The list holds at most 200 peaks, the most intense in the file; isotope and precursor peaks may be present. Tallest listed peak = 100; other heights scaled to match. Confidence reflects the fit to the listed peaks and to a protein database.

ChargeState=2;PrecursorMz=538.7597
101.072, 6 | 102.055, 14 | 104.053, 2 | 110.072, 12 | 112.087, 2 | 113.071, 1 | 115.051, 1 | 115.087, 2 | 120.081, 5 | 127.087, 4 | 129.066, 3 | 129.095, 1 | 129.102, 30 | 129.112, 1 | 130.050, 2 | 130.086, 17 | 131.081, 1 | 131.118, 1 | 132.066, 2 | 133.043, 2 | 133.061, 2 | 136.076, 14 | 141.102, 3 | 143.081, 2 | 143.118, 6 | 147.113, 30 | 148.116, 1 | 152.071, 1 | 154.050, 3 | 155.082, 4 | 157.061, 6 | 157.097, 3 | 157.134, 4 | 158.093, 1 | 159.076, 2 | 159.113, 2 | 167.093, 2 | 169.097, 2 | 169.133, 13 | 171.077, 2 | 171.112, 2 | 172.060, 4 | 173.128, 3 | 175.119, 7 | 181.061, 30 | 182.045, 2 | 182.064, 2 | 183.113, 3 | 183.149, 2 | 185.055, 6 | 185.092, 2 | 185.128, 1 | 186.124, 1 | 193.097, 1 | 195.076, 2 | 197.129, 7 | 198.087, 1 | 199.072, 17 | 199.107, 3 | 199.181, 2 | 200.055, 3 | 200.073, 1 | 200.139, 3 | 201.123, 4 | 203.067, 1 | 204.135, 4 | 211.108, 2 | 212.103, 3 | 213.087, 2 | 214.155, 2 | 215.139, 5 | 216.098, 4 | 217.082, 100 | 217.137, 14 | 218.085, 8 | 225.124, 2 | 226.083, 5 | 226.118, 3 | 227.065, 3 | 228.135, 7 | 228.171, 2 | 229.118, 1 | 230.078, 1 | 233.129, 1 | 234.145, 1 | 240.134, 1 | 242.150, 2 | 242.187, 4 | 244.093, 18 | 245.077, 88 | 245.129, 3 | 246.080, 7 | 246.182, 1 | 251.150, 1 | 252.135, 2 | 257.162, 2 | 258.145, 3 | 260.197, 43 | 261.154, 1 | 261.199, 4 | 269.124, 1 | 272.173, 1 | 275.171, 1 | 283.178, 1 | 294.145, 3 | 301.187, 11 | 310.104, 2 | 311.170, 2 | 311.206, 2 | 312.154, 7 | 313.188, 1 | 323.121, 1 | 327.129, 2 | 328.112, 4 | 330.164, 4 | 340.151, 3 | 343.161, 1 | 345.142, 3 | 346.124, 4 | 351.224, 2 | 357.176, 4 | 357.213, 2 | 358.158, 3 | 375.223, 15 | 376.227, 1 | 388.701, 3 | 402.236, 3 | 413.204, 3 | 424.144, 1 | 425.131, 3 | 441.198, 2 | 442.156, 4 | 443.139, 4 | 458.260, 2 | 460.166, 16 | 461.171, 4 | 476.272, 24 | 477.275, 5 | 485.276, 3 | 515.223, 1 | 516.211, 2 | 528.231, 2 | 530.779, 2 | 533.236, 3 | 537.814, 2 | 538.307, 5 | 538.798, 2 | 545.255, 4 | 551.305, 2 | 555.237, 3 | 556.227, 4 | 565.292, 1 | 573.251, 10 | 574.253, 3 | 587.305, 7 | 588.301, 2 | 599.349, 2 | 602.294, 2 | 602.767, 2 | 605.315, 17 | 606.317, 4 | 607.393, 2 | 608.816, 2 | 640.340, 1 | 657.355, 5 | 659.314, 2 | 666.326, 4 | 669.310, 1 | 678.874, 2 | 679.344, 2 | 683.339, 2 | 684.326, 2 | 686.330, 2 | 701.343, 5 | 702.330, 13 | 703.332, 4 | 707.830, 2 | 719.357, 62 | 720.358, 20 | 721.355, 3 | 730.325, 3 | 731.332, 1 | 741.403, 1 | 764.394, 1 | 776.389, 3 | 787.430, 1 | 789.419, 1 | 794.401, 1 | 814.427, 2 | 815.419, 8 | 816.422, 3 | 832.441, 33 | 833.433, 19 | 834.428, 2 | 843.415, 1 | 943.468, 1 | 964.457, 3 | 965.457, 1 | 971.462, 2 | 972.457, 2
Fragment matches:
y(1) +K: 147.11
y(2) +L: 260.20
y(3) +D: 375.22
y(4) +T: 476.27
y(5) +E: 605.32
y(6) +N: 719.36
y(7) +I: 832.44
b(2) +DE: 245.08
b(3) +I: 358.16
y(1)-H2O: 129.10
y(1)-NH3: 130.09
y(2)-H2O: 242.19
y(3)-H2O: 357.21
y(4)-H2O: 458.26
y(5)-H2O: 587.31
y(6)-H2O: 701.34
y(6)-NH3: 702.33
y(7)-H2O: 814.43
y(7)-NH3: 815.42
y(8)-H2O: 943.47
b(2)-H2O: 227.07
b(3)-H2O: 340.15
a(2): 217.08
a(3): 330.16
IN-CO internal: 200.14
DL-CO internal: 201.12
NE-CO internal: 216.10
NE-H2O internal: 226.08
IN internal: 228.14
DL internal: 229.12
NE internal: 244.09
NET-H2O internal: 327.13
ETD-H2O internal: 328.11
NET internal: 345.14
ETD internal: 346.12
EIN internal: 357.18
NETD internal: 460.17
E immonium: 102.06
y(1) iso1: 148.12
a(2) iso1: 218.09
b(2) iso1: 246.08
y(2) iso1: 261.20
y(3) iso1: 376.23
NETD internal iso1: 461.17
y(4) iso1: 477.28
y(5) iso1: 606.32
y(6)-NH3 iso1: 703.33
y(6) iso1: 720.36
y(7)-NH3 iso1: 816.42
Putative peptide: DEINETDLK - firm, 99%
Explained intensity: 59%
Backbone bonds with an ion: 7 of 8
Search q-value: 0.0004
Protein's organism: Mus musculus
Neutral mass: 1075.505 Da

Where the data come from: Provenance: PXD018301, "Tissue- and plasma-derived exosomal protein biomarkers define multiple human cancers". Species listed for the study: Homo sapiens and Mus musculus. The digest was prepared with trypsin. Fragmentation = HCD.